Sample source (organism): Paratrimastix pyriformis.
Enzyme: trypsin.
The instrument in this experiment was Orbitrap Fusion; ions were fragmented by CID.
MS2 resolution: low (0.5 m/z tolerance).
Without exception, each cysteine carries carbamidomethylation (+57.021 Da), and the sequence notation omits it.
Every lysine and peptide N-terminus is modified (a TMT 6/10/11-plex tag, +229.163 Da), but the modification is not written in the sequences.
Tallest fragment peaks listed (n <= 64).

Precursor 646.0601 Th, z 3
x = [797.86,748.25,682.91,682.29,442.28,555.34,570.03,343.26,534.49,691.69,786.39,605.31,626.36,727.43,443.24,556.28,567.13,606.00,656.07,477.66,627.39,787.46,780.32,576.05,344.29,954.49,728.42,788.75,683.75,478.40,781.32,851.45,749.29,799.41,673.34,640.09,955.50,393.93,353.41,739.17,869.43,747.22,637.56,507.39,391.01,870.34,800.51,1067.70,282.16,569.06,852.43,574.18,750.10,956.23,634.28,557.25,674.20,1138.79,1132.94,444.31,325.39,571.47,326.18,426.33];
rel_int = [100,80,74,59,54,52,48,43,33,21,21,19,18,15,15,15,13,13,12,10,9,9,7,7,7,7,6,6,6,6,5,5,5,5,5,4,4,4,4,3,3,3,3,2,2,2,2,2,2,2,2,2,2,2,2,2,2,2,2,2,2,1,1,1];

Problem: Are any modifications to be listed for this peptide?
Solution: Negative.

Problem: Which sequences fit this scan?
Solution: LCAVLPALAATAIVPAR (99%)

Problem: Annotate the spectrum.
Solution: b1 or y3 343.26; y4 442.28; y4 iso1 443.24; b8^2+ 534.49; y5 555.34; b9^2+ 570.03; y12^2+ 576.05; b10^2+ 605.31; y6 626.36; y6 iso1 627.39; b11^2+ 656.07; b4 673.34; b4 iso1 674.20; y14^2+ or b12-H2O^2+ 682.29; b12^2+ 691.69; y7 727.43; y7 iso1 728.42; b13^2+ 748.25; b5 786.39; b5 iso1 787.46; y16^2+ or b14^2+ 797.86; y9-H2O 851.45; y9-H2O iso1 852.43; y9 869.43; b7 954.49; b7 iso1 955.50; b8 1067.70

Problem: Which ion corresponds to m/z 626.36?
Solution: m/z 626.36 represents y6, namely the last 6 residues (AIVPAR), charge 1+.

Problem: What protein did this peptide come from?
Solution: Nucleolar protein NOP52/RRP1 (PAPYR_3521, A0ABQ8UQA2), residues 303 to 319.